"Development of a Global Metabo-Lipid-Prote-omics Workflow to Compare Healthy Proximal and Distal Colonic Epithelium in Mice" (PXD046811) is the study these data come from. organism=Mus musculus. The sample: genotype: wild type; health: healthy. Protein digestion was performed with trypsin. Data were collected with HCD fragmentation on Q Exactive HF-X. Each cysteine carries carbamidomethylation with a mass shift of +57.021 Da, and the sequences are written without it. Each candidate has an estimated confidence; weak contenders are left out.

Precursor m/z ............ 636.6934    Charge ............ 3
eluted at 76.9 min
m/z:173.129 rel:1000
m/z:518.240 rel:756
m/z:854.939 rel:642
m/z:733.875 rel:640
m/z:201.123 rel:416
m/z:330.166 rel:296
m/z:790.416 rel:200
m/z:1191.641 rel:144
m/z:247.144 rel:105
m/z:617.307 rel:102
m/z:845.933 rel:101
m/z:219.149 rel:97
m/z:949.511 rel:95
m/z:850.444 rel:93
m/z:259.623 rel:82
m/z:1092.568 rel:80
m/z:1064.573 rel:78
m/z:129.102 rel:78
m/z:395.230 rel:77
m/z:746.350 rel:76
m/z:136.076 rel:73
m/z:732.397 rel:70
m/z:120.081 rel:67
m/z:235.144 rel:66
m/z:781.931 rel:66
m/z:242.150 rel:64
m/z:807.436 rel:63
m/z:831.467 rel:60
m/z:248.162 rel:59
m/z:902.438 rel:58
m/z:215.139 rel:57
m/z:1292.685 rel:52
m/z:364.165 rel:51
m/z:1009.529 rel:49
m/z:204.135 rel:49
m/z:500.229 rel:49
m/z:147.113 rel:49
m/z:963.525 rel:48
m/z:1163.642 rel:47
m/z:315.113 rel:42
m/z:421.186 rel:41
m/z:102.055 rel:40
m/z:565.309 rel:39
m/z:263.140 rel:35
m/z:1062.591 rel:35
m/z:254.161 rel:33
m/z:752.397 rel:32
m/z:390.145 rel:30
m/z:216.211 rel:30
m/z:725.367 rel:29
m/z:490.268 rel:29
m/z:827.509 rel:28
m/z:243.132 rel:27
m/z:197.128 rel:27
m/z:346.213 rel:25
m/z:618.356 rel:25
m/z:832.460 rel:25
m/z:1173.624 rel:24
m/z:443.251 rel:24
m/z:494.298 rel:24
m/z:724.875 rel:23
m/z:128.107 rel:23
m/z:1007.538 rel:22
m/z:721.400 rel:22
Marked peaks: E immonium (102.055) | F immonium (120.081) | y1-H2O (129.102) | Y immonium (136.076) | y1 (147.113) | a2 (219.149) | b2 (247.144) | b3 (346.213) | y13 2+ (732.397) | y14 2+ (781.931) | y7 (827.509) | y15 2+ (831.467)
Top candidate: VFVVGESYTVVQRPSLK
Estimated confidence: fairly high, 90%
Modified residues: none | Error: +3.5 ppm | Protein: Inositol-tetrakisphosphate 1-kinase (Itpk1, Q8BYN3) | Taxon: Mus musculus | Measured neutral mass: 1907.058 Da